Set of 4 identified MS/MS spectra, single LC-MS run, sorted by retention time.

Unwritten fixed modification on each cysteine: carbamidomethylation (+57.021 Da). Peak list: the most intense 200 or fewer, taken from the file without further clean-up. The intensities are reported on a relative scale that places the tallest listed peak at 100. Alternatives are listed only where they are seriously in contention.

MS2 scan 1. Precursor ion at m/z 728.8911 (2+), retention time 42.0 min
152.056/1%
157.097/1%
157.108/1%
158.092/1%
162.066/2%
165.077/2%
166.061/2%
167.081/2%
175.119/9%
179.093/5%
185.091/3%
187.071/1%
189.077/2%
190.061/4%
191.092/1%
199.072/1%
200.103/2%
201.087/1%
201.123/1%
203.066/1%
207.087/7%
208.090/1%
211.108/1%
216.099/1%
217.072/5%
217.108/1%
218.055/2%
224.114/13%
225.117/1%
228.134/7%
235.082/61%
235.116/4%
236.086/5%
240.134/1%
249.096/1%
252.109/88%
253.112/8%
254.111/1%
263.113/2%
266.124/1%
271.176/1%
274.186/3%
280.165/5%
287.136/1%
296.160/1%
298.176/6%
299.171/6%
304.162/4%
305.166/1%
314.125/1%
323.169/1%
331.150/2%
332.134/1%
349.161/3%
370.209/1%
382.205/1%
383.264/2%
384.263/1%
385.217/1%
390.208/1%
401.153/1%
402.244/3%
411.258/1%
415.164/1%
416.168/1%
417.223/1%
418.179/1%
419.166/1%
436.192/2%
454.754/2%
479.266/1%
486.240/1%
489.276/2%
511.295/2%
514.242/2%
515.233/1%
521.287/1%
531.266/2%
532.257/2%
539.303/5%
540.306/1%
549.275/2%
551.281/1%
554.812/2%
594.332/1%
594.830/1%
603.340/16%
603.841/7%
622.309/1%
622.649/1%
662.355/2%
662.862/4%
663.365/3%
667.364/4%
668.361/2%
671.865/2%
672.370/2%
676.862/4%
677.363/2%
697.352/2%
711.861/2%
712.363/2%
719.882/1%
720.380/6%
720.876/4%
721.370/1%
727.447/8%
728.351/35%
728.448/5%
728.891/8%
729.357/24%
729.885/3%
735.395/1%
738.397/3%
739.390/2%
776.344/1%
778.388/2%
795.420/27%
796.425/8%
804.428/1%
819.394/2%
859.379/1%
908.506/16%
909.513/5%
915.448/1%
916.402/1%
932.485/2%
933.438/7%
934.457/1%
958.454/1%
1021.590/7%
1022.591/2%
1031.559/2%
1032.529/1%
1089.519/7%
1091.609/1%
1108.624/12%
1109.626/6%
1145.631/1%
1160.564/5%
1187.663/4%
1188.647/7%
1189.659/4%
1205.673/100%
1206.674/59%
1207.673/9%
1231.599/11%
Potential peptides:
1. NHPSLIGAQHQVR (confidence 99%)
PTMs: none; Precursor error: -1.3 ppm; Species: Ruegeria pomeroyi
Fragment ions: 157.10 -> internal PS-CO, 157.11 -> y1-H2O, 158.09 -> y1-NH3, 167.08 -> internal PS-H2O, 175.12 -> y1, 185.09 -> internal PS, 200.10 -> internal AQ, 201.12 -> internal SL, 224.11 -> a2, 225.12 -> a2 isotope, 235.08 -> b2-NH3, 235.12 -> internal HP, 236.09 -> b2-NH3 isotope, 252.11 -> b2, 253.11 -> b2 isotope, 266.12 -> internal QH, 274.19 -> y2, 280.17 -> internal PSL-H2O, 298.18 -> internal PSL, 323.17 -> b6-NH3++, 331.15 -> b3-H2O, 332.13 -> b3-NH3, 349.16 -> b3, 385.22 -> y3-NH3, 402.24 -> y3, 411.26 -> internal PSLI, 418.18 -> b4-H2O, 419.17 -> b4-NH3, 436.19 -> b4, 454.75 -> y8++, 511.30 -> y9++, 531.27 -> b5-H2O, 532.26 -> b5-NH3, 539.30 -> y4, 540.31 -> y4 isotope, 549.28 -> b5, 554.81 -> y10++, 594.33 -> y11-H2O++, 594.83 -> y11-NH3++, 603.34 -> y11++, 603.84 -> y11++ isotope, 662.36 -> b6, 662.86 -> y12-H2O++, 663.37 -> y12-H2O++ isotope, 667.36 -> y5, 671.87 -> y12++, 672.37 -> y12++ isotope, 719.88 -> parent-H2O++, 720.38 -> parent-NH3++, 720.88 -> parent-NH3++ isotope, 728.89 -> parent++, 738.40 -> y6, 778.39 -> y7-NH3, 795.42 -> y7, 796.43 -> y7 isotope, 908.51 -> y8, 909.51 -> y8 isotope, 1021.59 -> y9, 1022.59 -> y9 isotope, 1108.62 -> y10, 1109.63 -> y10 isotope, 1187.66 -> y11-H2O, 1188.65 -> y11-NH3, 1189.66 -> y11-NH3 isotope, 1205.67 -> y11, 1206.67 -> y11 isotope, 1207.67 -> y11 2nd isotope
Probably co-isolated: VQAAGVNNTDVNTR (2+), giving 228.13 -> b2, 299.17 -> b3, 370.21 -> b4, 390.21 -> y3, 489.28 -> y4, 819.39 -> y7, 933.44 -> y8, 1089.52 -> y10, 1160.56 -> y11, 1231.60 -> y12

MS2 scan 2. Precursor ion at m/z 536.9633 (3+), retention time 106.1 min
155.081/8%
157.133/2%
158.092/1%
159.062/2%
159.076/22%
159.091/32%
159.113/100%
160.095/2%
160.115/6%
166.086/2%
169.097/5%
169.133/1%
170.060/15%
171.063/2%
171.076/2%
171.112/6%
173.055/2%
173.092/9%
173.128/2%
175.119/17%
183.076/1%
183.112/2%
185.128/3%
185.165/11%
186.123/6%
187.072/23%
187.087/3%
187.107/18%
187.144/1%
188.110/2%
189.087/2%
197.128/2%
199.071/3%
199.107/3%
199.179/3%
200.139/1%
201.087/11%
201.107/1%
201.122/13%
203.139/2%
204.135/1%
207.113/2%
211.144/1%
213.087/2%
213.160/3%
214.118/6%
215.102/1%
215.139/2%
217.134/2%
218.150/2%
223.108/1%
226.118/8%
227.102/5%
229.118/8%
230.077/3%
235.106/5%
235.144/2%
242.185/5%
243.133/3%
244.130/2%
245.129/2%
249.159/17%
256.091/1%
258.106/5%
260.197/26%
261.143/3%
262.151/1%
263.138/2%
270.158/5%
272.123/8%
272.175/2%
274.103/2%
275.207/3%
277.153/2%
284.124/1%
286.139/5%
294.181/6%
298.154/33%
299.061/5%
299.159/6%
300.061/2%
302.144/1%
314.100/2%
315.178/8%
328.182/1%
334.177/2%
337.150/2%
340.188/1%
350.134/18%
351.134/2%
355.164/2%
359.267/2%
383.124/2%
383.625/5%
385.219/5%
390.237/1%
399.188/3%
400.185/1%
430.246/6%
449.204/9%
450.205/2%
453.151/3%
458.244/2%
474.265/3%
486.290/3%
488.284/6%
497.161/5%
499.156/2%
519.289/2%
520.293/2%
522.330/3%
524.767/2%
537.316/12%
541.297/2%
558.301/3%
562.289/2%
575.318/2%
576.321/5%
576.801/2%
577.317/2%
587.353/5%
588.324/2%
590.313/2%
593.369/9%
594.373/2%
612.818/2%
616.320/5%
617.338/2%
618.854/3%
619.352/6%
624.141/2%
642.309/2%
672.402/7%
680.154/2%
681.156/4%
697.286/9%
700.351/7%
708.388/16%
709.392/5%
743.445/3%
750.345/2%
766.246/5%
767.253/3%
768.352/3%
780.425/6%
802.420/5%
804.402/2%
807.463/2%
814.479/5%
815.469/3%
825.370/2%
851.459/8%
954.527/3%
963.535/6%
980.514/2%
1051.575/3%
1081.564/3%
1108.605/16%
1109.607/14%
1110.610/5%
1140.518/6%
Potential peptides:
1. SVWKGPFVDAYVLK (confidence 99%)
PTMs: none; Precursor error: -1.9 ppm; Species: Ruegeria pomeroyi
Fragment ions: 159.09 -> immonium W, 159.11 -> a2, 160.10 -> immonium W isotope, 160.12 -> a2 isotope, 169.10 -> b2-H2O, 187.11 -> b2, 188.11 -> b2 isotope, 242.19 -> y2-H2O, 260.20 -> y2, 286.14 -> internal VDA, 328.18 -> b6++, 334.18 -> internal AYV, 350.13 -> internal DAY, 351.13 -> internal DAY isotope, 359.27 -> y3, 430.25 -> internal KGPF, 449.20 -> internal VDAY, 450.21 -> internal VDAY isotope, 522.33 -> y4, 558.30 -> b5, 593.37 -> y5, 594.37 -> y5 isotope, 618.85 -> y11++, 708.39 -> y6, 709.39 -> y6 isotope, 802.42 -> b7, 807.46 -> y7, 954.53 -> y8, 1051.58 -> y9, 1108.61 -> y10, 1109.61 -> y10 isotope, 1110.61 -> y10 2nd isotope

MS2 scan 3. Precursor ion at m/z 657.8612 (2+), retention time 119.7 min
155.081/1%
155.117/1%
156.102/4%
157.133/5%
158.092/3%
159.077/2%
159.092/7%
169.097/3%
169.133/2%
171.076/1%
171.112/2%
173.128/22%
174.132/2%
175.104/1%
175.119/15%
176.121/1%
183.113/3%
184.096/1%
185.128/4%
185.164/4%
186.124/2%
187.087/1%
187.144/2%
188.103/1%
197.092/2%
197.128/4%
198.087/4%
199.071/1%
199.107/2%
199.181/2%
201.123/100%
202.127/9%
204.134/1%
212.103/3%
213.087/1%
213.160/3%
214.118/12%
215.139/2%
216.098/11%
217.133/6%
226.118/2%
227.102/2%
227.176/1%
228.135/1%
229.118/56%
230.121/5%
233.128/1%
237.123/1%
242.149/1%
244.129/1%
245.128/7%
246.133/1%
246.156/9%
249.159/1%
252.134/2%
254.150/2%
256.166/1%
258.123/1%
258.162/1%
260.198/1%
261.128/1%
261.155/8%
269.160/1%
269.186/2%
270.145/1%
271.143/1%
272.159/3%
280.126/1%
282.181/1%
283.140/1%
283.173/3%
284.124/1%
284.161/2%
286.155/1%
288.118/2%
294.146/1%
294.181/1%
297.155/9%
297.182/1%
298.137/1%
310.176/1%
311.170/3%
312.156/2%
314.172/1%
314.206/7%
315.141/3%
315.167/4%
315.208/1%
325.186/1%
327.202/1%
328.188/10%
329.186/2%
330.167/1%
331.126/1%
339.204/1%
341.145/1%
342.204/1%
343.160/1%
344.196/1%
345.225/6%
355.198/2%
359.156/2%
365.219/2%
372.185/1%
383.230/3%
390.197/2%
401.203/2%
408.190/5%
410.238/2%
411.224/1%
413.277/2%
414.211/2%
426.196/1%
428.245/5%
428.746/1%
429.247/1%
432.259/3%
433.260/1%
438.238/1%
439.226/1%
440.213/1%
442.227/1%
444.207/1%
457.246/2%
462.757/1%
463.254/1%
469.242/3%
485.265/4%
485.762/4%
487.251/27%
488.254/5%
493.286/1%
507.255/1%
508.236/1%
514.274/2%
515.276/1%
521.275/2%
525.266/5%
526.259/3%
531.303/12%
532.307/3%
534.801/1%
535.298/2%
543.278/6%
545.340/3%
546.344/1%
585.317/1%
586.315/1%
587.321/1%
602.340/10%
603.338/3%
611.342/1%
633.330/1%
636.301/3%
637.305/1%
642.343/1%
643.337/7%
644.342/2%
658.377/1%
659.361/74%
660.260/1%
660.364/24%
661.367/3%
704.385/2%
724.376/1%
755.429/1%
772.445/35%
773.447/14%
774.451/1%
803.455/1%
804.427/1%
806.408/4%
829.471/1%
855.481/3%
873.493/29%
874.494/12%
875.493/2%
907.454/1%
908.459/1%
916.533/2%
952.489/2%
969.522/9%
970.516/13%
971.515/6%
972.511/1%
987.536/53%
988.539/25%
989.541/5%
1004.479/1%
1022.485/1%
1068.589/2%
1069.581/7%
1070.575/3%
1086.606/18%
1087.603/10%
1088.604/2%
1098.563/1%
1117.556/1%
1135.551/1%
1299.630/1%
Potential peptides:
1. DIVNTLGAWVAR (confidence 99%)
PTMs: none; Precursor error: -1.0 ppm; Species: Ruegeria pomeroyi
Fragment ions: 158.09 -> y1-NH3, 159.09 -> immonium W, 171.11 -> internal LG, 175.12 -> y1, 176.12 -> y1 isotope, 185.16 -> internal IV-CO, 186.12 -> internal VN-CO, 187.14 -> internal TL-CO, 188.10 -> internal NT-CO, 197.13 -> internal TL-H2O, 198.09 -> internal NT-H2O, 201.12 -> a2, 202.13 -> a2 isotope, 213.16 -> internal IV, 214.12 -> internal VN, 215.14 -> internal TL, 216.10 -> internal NT, 229.12 -> b2, 230.12 -> b2 isotope, 242.15 -> internal LGA, 246.16 -> y2, 254.15 -> internal TLG-H2O, 258.12 -> internal AW, 258.16 -> internal WV-CO, 272.16 -> internal TLG, 286.16 -> internal WV, 297.16 -> internal VNT-H2O, 310.18 -> b3-H2O, 315.17 -> internal VNT, 327.20 -> internal IVN, 328.19 -> b3, 345.23 -> y3, 414.21 -> internal GAWV, 428.25 -> y8-H2O++, 428.75 -> y8-H2O++ isotope, 429.25 -> y8-H2O++ 2nd isotope, 442.23 -> b4, 485.27 -> y9-H2O++, 485.76 -> y9-NH3++, 514.27 -> y4-NH3, 515.28 -> y4-NH3 isotope, 525.27 -> b5-H2O, 531.30 -> y4, 532.31 -> y4 isotope, 534.80 -> y10-H2O++, 535.30 -> y10-NH3++, 543.28 -> b5, 585.32 -> y5-NH3, 602.34 -> y5, 772.45 -> y7, 773.45 -> y7 isotope, 774.45 -> y7 2nd isotope, 855.48 -> y8-H2O, 873.49 -> y8, 874.49 -> y8 isotope, 875.49 -> y8 2nd isotope, 952.49 -> b9-H2O, 969.52 -> y9-H2O, 987.54 -> y9, 988.54 -> y9 isotope, 989.54 -> y9 2nd isotope, 1068.59 -> y10-H2O, 1086.61 -> y10, 1087.60 -> y10 isotope, 1088.60 -> y10 2nd isotope

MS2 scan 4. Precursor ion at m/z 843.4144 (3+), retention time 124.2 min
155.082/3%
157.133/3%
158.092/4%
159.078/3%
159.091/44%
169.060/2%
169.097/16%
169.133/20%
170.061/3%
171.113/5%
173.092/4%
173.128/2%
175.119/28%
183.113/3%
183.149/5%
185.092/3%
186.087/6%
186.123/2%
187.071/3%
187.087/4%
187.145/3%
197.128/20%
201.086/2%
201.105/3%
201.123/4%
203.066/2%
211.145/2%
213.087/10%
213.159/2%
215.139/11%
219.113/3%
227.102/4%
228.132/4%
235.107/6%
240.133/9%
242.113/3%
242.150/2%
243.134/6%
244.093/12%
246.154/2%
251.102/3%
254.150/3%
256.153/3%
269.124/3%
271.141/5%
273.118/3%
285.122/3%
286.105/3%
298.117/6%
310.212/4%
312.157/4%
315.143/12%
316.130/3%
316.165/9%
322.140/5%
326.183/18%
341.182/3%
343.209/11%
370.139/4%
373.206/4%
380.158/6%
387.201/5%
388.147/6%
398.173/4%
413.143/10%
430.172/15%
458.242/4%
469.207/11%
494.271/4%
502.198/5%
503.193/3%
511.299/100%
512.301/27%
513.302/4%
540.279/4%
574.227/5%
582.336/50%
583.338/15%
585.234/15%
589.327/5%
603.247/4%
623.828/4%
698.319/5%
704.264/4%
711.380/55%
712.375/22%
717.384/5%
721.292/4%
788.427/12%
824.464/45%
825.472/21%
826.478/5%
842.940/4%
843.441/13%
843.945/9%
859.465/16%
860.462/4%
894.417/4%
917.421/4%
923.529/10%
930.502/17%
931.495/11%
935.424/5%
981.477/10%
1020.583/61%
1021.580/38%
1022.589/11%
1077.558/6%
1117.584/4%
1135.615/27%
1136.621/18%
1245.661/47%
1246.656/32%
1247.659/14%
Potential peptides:
1. ANSDWFTGTVWQDPVIEAPAPAR (confidence 99%)
PTMs: none; Precursor error: +3.2 ppm; Species: Ruegeria pomeroyi
Fragment ions: 158.09 -> a2, 159.08 -> internal TG, 159.09 -> immonium W, 169.06 -> b2-NH3, 169.10 -> internal AP, 169.13 -> internal PV-CO, 173.09 -> internal EA-CO, 173.13 -> internal TV-CO, 175.12 -> y1, 183.11 -> internal TV-H2O, 185.09 -> internal DP-CO, 186.09 -> b2, 197.13 -> internal PV, 201.09 -> internal EA, 201.12 -> internal TV, 203.07 -> internal SD, 213.09 -> internal DP, 213.16 -> internal VI, 215.14 -> internal IE-CO, 240.13 -> internal APA, 243.13 -> internal IE, 244.09 -> internal QD, 246.15 -> y2, 256.15 -> y5++, 273.12 -> b3, 310.21 -> internal PVI, 312.16 -> internal DPV, 315.14 -> internal WQ, 326.18 -> y3-NH3, 343.21 -> y3, 370.14 -> b4-H2O, 387.20 -> internal TVW, 388.15 -> b4, 430.17 -> internal WQD, 494.27 -> y5-NH3, 511.30 -> y5, 512.30 -> y5 isotope, 513.30 -> y5 2nd isotope, 574.23 -> b5, 582.34 -> y6, 583.34 -> y6 isotope, 623.83 -> y12-NH3++, 704.26 -> b6-NH3, 711.38 -> y7, 721.29 -> b6, 824.46 -> y8, 825.47 -> y8 isotope, 826.48 -> y8 2nd isotope, 923.53 -> y9, 1020.58 -> y10, 1021.58 -> y10 isotope, 1022.59 -> y10 2nd isotope, 1135.62 -> y11, 1136.62 -> y11 isotope, 1245.66 -> y12-H2O, 1246.66 -> y12-H2O isotope, 1247.66 -> y12-H2O 2nd isotope

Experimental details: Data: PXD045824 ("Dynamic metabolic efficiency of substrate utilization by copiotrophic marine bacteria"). Species in the dataset: Alteromonas macleodii and Ruegeria pomeroyi DSS-3. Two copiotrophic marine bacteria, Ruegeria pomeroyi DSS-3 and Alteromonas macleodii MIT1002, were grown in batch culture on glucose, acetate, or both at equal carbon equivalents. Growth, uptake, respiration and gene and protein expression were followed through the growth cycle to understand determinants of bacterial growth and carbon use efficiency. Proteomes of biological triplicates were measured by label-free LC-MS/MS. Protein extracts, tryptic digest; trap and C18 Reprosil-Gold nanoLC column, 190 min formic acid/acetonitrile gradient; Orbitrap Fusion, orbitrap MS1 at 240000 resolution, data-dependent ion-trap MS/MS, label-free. Recorded for this sample: strain: DSS-3; material: cells; medium: acetate. Digestion protease: trypsin. The mass spectrometer was Orbitrap Fusion.